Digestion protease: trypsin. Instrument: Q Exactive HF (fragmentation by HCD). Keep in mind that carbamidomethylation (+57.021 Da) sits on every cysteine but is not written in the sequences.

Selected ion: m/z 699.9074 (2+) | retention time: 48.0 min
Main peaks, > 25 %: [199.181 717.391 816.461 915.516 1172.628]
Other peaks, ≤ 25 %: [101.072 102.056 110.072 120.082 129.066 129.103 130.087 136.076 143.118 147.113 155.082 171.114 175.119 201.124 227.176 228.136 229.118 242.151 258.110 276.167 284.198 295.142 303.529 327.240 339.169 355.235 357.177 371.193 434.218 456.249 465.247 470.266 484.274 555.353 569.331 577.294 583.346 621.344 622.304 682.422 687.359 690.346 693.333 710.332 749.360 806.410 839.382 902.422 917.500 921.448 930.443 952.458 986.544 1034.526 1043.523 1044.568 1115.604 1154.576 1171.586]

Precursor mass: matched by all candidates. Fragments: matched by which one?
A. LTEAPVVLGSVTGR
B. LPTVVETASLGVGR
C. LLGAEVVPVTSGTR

Option C, LLGAEVVPVTSGTR. Matches (b and y ions) = 1 for A, 1 for B and 12 for C.

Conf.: 99%
Annotated peaks: 101.072 -> internal GA-CO; 102.056 -> immonium E; 129.066 -> internal GA; 143.118 -> internal LG-CO; 171.114 -> internal LG; 175.119 -> y1; 199.181 -> a2; 201.124 -> internal VT; 227.176 -> b2; 229.118 -> internal EV; 242.151 -> internal LGA; 258.110 -> internal GAE; 276.167 -> y2; 284.198 -> b3; 327.240 -> a4; 355.235 -> b4; 357.177 -> internal GAEV; 371.193 -> internal LGAE; 484.274 -> b5; 555.353 -> a6; 583.346 -> b6; 717.391 -> y7; 816.461 -> y8; 1044.568 -> y10; 1115.604 -> y11; 1172.628 -> y12